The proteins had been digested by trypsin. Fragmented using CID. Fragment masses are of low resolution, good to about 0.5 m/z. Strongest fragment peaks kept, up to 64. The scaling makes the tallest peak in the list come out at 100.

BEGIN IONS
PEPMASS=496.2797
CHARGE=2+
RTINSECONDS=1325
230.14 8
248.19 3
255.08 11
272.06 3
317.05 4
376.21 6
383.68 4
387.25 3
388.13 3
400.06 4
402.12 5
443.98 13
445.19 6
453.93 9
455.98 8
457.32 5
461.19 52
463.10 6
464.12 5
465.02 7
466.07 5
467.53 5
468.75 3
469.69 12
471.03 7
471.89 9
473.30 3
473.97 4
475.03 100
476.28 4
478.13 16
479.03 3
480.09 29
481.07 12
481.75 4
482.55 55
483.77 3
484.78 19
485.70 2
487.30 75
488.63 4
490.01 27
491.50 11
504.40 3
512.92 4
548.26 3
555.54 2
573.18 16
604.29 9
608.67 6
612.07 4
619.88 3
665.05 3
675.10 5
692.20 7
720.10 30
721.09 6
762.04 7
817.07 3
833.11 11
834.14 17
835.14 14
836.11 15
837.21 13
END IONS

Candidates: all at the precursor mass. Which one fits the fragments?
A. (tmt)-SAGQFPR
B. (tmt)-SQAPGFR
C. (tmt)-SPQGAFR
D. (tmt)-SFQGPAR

Answer: A
Tally of matched b and y ions: 9 for A, 5 for B, 3 for C and 5 for D.

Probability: 0.95
What each peak is: 255.08 y2-NH3, 272.06 y2, 317.05 b1, 388.13 b2, 402.12 y3-NH3, 487.30 precursor-H2O++, 573.18 b4, 604.29 y5, 720.10 b5, 721.09 b5 isotope